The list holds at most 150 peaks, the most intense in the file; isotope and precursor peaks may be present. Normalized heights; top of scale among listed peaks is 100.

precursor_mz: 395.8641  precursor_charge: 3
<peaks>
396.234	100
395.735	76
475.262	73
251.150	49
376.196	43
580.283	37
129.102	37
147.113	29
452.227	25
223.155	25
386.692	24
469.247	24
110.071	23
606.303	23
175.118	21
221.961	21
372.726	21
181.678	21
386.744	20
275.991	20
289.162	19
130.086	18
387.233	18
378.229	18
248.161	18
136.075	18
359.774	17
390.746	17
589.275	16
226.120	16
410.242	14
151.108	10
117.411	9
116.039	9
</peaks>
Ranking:
- HISNQMVSNR	firm
Chemical formula: C47H80N18O16S | Theoretical neutral mass: 1184.5720 Da | Precursor error: -1.3 ppm | Matched intensity: 38% | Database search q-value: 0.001 | Measured neutral mass: 1184.570 Da | Residues the ladder does not order: H1-I2, S3-N4
Annotation:
| m/z | ion |
|---|---|
| 175.118 | y1 |
| 289.162 | y2 |
| 376.196 | y3 |
| 475.262 | y4 |
| 606.303 | y5 |
| 251.150 | b2 |
| 452.227 | b4 |
| 580.283 | b5 |
| 589.275 | y5-17 |
| 223.155 | a2 |
| 110.071 | immonium H |

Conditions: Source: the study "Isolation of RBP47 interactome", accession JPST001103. The sample comes from Arabidopsis thaliana. Sample details: material: leaf; extract: anti-GFP immunoprecipitate, on-bead tryptic digest. Digestion was done with trypsin. Measurements were performed with LTQ Orbitrap as the instrument.